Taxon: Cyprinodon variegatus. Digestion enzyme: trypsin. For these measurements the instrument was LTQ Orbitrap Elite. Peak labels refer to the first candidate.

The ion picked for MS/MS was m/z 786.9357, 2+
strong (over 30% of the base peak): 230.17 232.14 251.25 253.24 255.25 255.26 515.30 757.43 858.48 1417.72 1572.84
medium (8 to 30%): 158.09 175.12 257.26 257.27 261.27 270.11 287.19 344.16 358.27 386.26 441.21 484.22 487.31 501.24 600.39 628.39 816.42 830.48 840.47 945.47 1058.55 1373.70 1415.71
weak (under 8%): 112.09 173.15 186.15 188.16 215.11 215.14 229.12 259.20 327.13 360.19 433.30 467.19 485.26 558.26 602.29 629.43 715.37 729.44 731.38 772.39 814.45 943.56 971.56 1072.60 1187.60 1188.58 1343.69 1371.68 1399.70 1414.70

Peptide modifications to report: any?
Yes. The peptide carries the following: a TMT 6/10/11-plex tag on the N-terminus.

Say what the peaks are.
175.12: y1 +R, 232.14: y2 +G, 501.24: y5 +PGD, 602.29: y6 +T, 715.37: y7 +I, 816.42: y8 +T, 945.47: y9 +E, 1058.55: y10 +I, 1187.60: y11 +E, 287.19: b1 +[TMT6plex]-G, 386.26: b2 +V, 515.30: b3 +E, 628.39: b4 +I, 757.43: b5 +E, 858.48: b6 +T, 971.56: b7 +I, 1072.60: b8 +T, 158.09: y1-17, 215.11: y2-17, 484.22: y5-17, 840.47: b6-18, 259.20: a1, 358.27: a2, 487.31: a3, 600.39: a4, 729.44: a5, 830.48: a6, 943.56: a7, 1572.84: parent, 215.14: internal TI, 229.12: internal VE, 270.11: internal PGD, 327.13: internal PGDG, 112.09: Imm-R-17, 230.17: intact tag

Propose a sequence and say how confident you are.
[TMT6plex]-GVEIETITPGDGR (strong, 90%)